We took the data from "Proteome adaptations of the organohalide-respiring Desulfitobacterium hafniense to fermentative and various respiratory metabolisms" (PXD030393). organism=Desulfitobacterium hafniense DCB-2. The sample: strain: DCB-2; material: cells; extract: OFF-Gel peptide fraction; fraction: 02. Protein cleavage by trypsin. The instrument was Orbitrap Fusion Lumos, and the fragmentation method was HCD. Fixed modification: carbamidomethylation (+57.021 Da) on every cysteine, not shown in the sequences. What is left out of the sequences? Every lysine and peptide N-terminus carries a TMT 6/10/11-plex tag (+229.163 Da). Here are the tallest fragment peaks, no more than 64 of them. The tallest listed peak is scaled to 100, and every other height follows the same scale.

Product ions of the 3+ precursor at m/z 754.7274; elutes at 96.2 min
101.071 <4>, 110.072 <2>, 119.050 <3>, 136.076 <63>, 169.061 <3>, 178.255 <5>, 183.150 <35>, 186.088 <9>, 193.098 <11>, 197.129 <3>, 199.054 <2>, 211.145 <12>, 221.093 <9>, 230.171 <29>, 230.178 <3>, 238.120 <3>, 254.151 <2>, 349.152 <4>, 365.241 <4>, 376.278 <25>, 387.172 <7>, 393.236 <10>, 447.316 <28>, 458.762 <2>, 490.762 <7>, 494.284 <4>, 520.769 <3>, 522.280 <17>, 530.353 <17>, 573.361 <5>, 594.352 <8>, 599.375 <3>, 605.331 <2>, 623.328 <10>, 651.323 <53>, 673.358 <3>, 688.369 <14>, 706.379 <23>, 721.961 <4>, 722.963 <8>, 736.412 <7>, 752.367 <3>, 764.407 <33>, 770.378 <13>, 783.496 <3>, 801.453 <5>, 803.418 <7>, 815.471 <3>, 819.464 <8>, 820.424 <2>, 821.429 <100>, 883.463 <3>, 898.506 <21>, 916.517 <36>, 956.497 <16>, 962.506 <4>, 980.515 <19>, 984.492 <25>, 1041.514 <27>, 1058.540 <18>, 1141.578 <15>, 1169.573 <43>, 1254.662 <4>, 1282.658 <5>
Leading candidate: YEELGYGQLPICM[Dioxidation]AK, strong
Mods: dioxidation on M13
Elemental formula: C95[13C]8H162N20[15N]2O30S2
Theoretical neutral mass: 2261.1478 Da
Precursor mass error: +5.6 ppm
Bonds covered: 13 of 14
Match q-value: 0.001
Species: Desulfitobacterium hafniense
Explained peaks:
- y1, 376.278
- y2, 447.316
- y4, 770.378
- y5, 883.463
- y6, 980.515
- y6++, 490.762
- b1, 393.236
- b2, 522.280
- b3, 651.323
- b4, 764.407
- b5, 821.429
- b6, 984.492
- b7, 1041.514
- b8, 1169.573
- b9, 1282.658
- y4-H2O, 752.367
- b5-H2O, 803.418
- a1, 365.241
- a2, 494.284
- a3, 623.328
- a4, 736.412
- a6, 956.497
- a8, 1141.578
- a9, 1254.662
- int. LP-CO, 183.150
- int. GQ, 186.088
- int. GY-CO, 193.098
- int. LP, 211.145
- int. GY, 221.093
- int. YGQ, 349.152
- immonium Q, 101.071
- immonium Y, 136.076
- intact tag, 230.171